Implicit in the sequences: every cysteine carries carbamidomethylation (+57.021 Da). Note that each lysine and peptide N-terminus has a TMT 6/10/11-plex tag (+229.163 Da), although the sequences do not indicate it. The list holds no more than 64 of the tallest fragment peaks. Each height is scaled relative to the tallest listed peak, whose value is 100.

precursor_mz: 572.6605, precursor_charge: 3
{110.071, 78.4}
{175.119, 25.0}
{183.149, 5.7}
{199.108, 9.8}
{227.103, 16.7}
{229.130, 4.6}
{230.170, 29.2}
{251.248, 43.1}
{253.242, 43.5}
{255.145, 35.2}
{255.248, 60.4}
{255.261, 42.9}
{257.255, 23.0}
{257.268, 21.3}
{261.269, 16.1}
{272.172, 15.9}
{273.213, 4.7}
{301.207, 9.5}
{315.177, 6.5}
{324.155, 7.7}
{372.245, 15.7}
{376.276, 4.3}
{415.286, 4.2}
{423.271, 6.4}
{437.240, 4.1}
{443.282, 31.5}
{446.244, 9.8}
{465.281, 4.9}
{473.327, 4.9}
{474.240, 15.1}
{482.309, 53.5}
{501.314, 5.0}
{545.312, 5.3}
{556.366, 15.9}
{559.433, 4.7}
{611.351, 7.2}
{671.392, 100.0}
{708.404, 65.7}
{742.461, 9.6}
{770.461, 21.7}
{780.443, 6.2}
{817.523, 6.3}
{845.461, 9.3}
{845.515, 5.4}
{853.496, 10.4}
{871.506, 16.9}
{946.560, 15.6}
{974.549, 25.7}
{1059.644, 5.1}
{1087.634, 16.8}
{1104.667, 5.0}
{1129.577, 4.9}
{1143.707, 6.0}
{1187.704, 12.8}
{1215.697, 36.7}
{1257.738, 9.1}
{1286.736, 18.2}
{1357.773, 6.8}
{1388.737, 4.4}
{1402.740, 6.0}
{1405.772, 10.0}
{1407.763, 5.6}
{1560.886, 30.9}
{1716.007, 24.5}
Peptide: AAALDVTHPEPLPR, probability 99%
Mods: only the fixed ones; Chemical formula: C74[13C]4H127N20[15N]O22; Precursor mass error: +1.6 ppm; Explained intensity: 50%; Observed mass: 1714.960 Da; Order not fixed by the main ion series: P11-L12
Marked peaks: y(1)+ 175.119, y(2)+ 272.172, y(4)+ 482.309, y(5)+ 611.351, y(6)+ 708.404, y(7)+ 845.461, b(1)+ 301.207, b(2)+ 372.245, b(3)+ 443.282, b(4)+ 556.366, b(5)+ 671.392, b(6)+ 770.461, b(7)+ 871.506, y(2)-NH3+ 255.145, y(4)-NH3+ 465.281, b(7)-H2O+ 853.496, a(1)+ 273.213, a(3)+ 415.286, int(PE-CO) 199.108, int(PE) 227.103, int(PEP) 324.155, int(PEPL) 437.240, Imm-H 110.071, intact tag 230.170
Likely also present: KEEELQAALAR, charge 3, m/z 572.67; its peaks: y(5)+ 501.314, y(7)+ 742.461, b(3)+ 845.515, b(4)+ 974.549, b(5)+ 1087.634, b(6)+ 1215.697, b(7)+ 1286.736, b(8)+ 1357.773

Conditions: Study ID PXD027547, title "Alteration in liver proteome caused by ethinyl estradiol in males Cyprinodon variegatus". The sample was taken from Cyprinodon variegatus. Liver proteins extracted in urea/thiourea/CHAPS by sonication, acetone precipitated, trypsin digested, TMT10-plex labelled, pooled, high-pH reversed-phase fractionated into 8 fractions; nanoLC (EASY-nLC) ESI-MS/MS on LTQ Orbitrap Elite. Sample details: run type: fraction series; material: liver; sex: male; TMT mix: 5 ethinyl estradiol 100 ng/L pools and 5 solvent control (DMSO) pools; time: 7 days exposure. Protease for the digest: trypsin. Instrument: LTQ Orbitrap Elite.